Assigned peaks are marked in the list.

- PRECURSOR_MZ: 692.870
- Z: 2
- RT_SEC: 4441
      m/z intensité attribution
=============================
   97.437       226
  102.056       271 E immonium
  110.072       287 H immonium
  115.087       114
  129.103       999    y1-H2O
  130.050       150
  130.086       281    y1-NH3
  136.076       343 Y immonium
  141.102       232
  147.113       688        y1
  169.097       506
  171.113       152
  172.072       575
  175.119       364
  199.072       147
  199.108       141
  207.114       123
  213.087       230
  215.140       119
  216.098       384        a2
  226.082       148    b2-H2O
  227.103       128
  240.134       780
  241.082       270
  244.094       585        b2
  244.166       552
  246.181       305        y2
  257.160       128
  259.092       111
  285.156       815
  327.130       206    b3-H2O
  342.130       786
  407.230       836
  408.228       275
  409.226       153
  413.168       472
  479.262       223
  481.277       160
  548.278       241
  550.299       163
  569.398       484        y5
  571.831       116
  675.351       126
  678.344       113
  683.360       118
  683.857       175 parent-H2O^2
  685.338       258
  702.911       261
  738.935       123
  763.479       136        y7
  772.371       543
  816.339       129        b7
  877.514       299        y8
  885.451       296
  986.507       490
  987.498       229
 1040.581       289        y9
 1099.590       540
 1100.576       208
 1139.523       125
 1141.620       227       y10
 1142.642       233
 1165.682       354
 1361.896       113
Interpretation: NETYNGHPLLVK (prob. 0.99)
Modifications: none
Formula: C62H97N17O19
Theoretical neutral mass: 1383.7147 Da
Share of listed intensity explained: 32%
Bonds covered: 7 of 11
Organism: Mus musculus
Neutral mass: 1383.725 Da

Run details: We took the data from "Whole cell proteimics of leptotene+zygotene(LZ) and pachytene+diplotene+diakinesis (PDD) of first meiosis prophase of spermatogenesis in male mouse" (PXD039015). Material from Mus musculus was analysed. Protease for the digest: trypsin. For these measurements the instrument was Q Exactive Plus and fragmentation was done by HCD.